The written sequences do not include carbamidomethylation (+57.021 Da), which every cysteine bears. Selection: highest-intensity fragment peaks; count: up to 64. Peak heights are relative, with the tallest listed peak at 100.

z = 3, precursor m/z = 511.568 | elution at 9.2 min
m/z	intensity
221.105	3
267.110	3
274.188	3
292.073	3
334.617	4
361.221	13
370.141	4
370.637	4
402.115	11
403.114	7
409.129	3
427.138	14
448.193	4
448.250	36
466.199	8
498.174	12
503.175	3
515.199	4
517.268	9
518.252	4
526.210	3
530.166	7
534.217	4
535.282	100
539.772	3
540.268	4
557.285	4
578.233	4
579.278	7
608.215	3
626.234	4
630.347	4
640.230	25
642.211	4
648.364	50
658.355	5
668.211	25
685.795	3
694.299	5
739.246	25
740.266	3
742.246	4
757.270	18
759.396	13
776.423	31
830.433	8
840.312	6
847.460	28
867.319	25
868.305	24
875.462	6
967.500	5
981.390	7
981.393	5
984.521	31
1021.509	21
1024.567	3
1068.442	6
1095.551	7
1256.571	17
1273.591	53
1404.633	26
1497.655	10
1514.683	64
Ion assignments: y2 274.188, y3 361.221, y4 448.250, y5 535.282, y6 648.364, y7 776.423, y8 847.460, y9 984.521, y10++ 557.285, y11 1273.591, y12 1404.633, b6 757.270, y5-H2O 517.268, y5-NH3 518.252, y7-NH3 759.396, y8-NH3 830.433, y9-NH3 967.500, y10-H2O 1095.551, y11-NH3 1256.571, b3-NH3 403.114, b5-H2O++ 334.617, b7-H2O 867.319, b7-NH3 868.305, b8-NH3 981.393, b9-H2O++ 534.217, b10-NH3++ 578.233, int. EH 267.110, int. CEH-H2O 409.129, int. CEH 427.138, int. CEHA 498.174
Top hit: QMCEHAQLSSSVR
Reliability: very high, 99%
Other possibilities: nothing close
Modified residues: only the fixed ones
Molecular formula: C60H101N21O22S2
Theoretical neutral mass: 1531.6871 Da
Cleavages seen: 11 of 12
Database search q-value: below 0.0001
Source protein: Transcriptional regulator MraZ (mraZ, B2UPK9)
Position in protein: 102-114
Observed mass: 1531.682 Da

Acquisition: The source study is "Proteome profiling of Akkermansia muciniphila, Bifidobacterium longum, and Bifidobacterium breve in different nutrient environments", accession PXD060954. The sample was taken from Akkermansia muciniphila ATCC BAA-835. Recorded for this sample: strain: ATCC BAA-835; treatment: monoculture; medium: BHI base medium; material: cell pellet; time: 24 h. The peptides come from proteins digested with trypsin. Source instrument: timsTOF Pro.